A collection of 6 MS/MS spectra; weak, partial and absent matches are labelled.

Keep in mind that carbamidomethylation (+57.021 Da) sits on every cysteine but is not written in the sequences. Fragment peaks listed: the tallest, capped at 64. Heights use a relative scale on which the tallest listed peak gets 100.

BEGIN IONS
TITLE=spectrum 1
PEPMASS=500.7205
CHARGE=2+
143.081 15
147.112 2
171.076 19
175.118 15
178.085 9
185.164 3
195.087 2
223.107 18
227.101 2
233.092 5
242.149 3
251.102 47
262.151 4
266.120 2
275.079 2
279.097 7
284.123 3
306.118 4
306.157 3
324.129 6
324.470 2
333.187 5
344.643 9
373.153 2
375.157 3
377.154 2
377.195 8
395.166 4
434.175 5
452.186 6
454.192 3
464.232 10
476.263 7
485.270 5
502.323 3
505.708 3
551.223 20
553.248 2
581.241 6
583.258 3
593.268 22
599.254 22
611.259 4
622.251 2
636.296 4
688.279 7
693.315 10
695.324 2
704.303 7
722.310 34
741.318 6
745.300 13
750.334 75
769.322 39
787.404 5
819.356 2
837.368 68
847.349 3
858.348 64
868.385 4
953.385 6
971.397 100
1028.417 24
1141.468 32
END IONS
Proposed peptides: {"YSGGCVAMR": "firm, 99%"}
Modified residues: only the fixed ones; Precursor error: -0.2 ppm; Bond coverage: 8 of 8; Neutral mass: 999.426 Da
Ion assignments: 175.118 y1 | 306.157 y2 | 377.195 y3 | 476.263 y4 | 636.296 y5 | 693.315 y6 | 750.334 y7 | 837.368 y8 | 251.102 b2 | 819.356 y8-H2O | 233.092 b2-H2O | 223.107 a2 | 275.079 internal GGC

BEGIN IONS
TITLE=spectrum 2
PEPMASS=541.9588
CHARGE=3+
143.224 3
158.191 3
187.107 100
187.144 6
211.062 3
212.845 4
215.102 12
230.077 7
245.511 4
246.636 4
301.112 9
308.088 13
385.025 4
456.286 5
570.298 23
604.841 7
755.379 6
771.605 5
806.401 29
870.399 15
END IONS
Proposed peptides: {"SVLDLVNYFLSPEK": "tentative, 60%"}
Neutral mass: 1622.855 Da
Ion assignments: 187.107 b2

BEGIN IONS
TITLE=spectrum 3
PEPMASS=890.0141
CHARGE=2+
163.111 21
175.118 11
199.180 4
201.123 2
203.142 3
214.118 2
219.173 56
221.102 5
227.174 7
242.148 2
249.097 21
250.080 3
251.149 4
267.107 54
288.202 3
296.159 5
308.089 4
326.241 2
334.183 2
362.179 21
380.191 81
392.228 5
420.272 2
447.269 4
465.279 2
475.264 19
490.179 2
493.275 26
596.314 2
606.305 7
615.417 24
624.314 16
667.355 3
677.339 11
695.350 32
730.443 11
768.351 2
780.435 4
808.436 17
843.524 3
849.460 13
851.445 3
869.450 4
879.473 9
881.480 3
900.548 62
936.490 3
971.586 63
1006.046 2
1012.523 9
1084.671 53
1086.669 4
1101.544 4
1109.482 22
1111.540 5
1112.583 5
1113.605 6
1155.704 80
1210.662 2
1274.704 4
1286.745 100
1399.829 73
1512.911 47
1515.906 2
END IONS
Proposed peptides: {"EHLLMALAGIDTLLIR": "firm, 99%"}
Modified residues: none; Precursor error: +0.7 ppm; Bond coverage: 12 of 15; Neutral mass: 1778.014 Da
Ion assignments: 175.118 y1 | 288.202 y2 | 615.417 y5 | 730.443 y6 | 843.524 y7 | 900.548 y8 | 971.586 y9 | 1084.671 y10 | 1155.704 y11 | 1286.745 y12 | 1399.829 y13 | 1512.911 y14 | 267.107 b2 | 380.191 b3 | 493.275 b4 | 624.314 b5 | 695.350 b6 | 808.436 b7 | 879.473 b8 | 936.490 b9 | 249.097 b2-H2O | 362.179 b3-H2O | 475.264 b4-H2O | 606.305 b5-H2O | 677.339 b6-H2O | 465.279 a4 | 667.355 a6 | 199.180 internal LL-CO | 227.174 internal LL | 242.148 internal LAG | 251.149 internal HL

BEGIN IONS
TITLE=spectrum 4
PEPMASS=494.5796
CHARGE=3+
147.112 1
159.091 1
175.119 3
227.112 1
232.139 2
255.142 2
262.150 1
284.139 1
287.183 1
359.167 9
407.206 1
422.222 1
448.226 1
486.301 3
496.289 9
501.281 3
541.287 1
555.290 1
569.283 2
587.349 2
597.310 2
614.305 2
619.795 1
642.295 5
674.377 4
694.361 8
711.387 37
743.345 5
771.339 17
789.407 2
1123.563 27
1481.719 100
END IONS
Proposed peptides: {"SRDPWEPPREGR": "firm, 99%"}
Modified residues: none; Precursor error: -0.1 ppm; Bond coverage: 6 of 11; Neutral mass: 1480.717 Da
Ion assignments: 175.119 y1 | 232.139 y2 | 711.387 y6 | 1123.563 y9 | 619.795 y10++ | 359.167 b3 | 642.295 b5 | 771.339 b6 | 597.310 y5-NH3 | 694.361 y6-NH3 | 227.112 b2-NH3 | 614.305 a5 | 743.345 a6 | 1481.719 prec | 284.139 internal PW | 159.091 Imm-W

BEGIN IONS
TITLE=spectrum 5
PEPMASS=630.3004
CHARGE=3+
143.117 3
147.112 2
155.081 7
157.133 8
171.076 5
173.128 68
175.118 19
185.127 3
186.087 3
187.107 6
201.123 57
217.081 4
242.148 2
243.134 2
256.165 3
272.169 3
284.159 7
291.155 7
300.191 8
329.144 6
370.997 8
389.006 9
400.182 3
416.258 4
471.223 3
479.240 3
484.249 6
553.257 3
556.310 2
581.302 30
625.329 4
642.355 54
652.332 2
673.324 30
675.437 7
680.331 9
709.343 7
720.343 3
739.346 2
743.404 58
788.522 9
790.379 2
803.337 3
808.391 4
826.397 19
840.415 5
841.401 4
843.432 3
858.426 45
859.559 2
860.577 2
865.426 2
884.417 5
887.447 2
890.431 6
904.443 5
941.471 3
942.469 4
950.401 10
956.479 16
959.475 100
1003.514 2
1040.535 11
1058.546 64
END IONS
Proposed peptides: {"GDGGKVECFIGSTPPPDR": "good, 90%"}
Modified residues: only the fixed ones; Precursor error: +0.5 ppm; Bond coverage: 6 of 17; Neutral mass: 1887.879 Da
Ion assignments: 175.118 y1 | 484.249 y4 | 581.302 y5 | 291.155 y5++ | 826.397 y8 | 803.337 b8 | 950.401 b9 | 808.391 y8-H2O

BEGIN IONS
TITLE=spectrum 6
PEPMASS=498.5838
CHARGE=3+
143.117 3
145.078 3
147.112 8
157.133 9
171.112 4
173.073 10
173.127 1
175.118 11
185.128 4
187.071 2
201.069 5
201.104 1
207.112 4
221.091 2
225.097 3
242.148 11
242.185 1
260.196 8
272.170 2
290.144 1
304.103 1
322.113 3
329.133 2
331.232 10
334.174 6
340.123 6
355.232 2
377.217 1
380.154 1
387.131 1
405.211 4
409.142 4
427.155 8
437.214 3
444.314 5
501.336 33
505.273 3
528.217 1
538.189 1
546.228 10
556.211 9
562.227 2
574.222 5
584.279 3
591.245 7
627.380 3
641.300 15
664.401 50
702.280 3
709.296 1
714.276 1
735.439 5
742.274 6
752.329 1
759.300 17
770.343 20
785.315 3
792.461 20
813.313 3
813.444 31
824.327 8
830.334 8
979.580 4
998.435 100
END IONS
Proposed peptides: {"DSHSFQGAYGLALK": "firm, 99%"}
Modified residues: none; Precursor error: -1.0 ppm; Bond coverage: 11 of 13; Neutral mass: 1492.730 Da
Ion assignments: 147.112 y1 | 260.196 y2 | 331.232 y3 | 444.314 y4 | 501.336 y5 | 664.401 y6 | 735.439 y7 | 792.461 y8 | 340.123 b3 | 427.155 b4 | 574.222 b5 | 702.280 b6 | 759.300 b7 | 380.154 b7++ | 830.334 b8 | 242.185 y2-H2O | 322.113 b3-H2O | 409.142 b4-H2O | 556.211 b5-H2O | 742.274 b7-NH3 | 813.313 b8-NH3 | 546.228 a5 | 143.117 internal GL-CO | 157.133 internal LA-CO | 171.112 internal GL | 185.128 internal LA | 221.091 internal YG | 225.097 internal SH | 242.148 internal GLA | 334.174 internal YGL | 355.232 internal GLAL | 405.211 internal AYGL

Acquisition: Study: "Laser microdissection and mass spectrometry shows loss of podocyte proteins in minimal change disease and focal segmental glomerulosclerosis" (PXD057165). The sample was obtained from Homo sapiens. Proteins were proteolysed with trypsin. For these measurements the instrument was Q Exactive.